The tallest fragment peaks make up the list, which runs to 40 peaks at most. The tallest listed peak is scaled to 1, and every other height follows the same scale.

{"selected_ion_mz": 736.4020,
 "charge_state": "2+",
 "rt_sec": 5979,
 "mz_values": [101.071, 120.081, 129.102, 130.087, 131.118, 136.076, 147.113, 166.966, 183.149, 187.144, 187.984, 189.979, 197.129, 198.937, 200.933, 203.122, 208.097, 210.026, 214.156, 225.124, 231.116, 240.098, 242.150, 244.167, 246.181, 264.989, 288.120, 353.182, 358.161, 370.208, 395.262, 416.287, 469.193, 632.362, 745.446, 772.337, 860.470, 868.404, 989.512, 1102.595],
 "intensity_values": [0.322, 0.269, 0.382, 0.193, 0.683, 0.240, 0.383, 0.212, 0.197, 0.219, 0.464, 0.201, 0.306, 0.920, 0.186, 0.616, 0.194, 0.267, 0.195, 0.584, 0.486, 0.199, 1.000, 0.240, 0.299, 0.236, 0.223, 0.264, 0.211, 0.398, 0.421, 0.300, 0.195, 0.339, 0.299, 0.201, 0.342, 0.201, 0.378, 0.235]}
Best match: LQQLEDLSEAVVK (99%)
Intensity explained: 47% | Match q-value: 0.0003 | Neutral mass: 1470.789 Da
What each peak is:
- b(2), 242.15
- b(2)-NH3, 225.12
- b(3), 370.21
- y(1), 147.11
- y(1)-H2O, 129.10
- y(9), 989.51
- y(8), 860.47
- y(6), 632.36
- imm(Q), 101.07
- y(4), 416.29
- y(7), 745.45
- y(2), 246.18
- b(3)-NH3, 353.18
- y(10), 1102.60
- SEA internal, 288.12
- LED internal, 358.16
- a(2), 214.16
- y(1)-NH3, 130.09

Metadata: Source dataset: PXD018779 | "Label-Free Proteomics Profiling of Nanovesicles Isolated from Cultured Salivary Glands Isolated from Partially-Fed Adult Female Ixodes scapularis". Taxon: Ixodes scapularis. Experimental condition: material: salivary gland extracellular vesicles; time: partially fed adult female, 24 hours ex vivo culture; medium: L15C300 vesicle-free medium; extract: sucrose gradient vesicle fraction. The enzyme used for digestion was trypsin. Tandem mass spectra were obtained on Q Exactive HF.